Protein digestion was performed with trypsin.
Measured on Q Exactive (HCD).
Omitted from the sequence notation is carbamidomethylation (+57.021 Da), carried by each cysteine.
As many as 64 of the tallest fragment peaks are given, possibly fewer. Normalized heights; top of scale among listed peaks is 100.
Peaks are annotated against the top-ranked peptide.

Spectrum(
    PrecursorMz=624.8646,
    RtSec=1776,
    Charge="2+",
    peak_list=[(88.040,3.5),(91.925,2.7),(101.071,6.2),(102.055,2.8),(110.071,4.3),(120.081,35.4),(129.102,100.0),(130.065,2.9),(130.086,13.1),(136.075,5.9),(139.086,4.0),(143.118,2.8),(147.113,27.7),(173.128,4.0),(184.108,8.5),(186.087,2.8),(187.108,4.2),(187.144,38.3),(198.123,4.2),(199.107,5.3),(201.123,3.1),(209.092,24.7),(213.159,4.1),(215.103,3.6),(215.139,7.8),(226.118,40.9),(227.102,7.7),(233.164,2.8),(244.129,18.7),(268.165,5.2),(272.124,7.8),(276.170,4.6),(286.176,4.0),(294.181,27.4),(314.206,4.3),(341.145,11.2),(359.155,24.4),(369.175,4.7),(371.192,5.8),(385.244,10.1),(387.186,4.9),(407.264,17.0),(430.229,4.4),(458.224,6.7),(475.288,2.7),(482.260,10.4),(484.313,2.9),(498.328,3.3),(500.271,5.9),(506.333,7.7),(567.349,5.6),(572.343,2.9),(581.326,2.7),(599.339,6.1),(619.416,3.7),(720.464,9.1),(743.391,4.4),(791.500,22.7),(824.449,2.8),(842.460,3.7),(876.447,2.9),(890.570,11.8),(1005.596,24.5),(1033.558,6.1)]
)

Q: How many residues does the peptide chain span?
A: 11 residues.

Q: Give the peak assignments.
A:
a1: 88.04
F immonium: 120.08
y1-H2O: 129.10
y1-NH3: 130.09
y1: 147.11
int. DV-CO: 187.11
int. TL-CO: 187.14
int. LV: 213.16
int. DV: 215.10
int. TL: 215.14
b2-H2O: 226.12
b2-NH3: 227.10
b2: 244.13
int. ATL-H2O: 268.17
y2-H2O: 276.17
int. ATL: 286.18
y2: 294.18
int. TLV: 314.21
b3-H2O: 341.15
b3: 359.16
int. VATL: 385.24
int. DVAT: 387.19
y3: 407.26
a4: 430.23
b4: 458.22
y4: 506.33
y10^2: 567.35
y5: 619.42
y6: 720.46
b7: 743.39
y7: 791.50
b8-H2O: 824.45
b8: 842.46
y8: 890.57
y9: 1005.60

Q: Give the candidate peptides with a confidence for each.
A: DKDVATLVLFK
Confidence: 0.99
Close rivals: none

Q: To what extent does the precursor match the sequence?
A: theoretical_mz=624.8635; error=+1.7 ppm.

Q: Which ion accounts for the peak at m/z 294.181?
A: The peak at m/z 294.181 is the ion y2, which here means the last 2 residues (FK), charge 1+.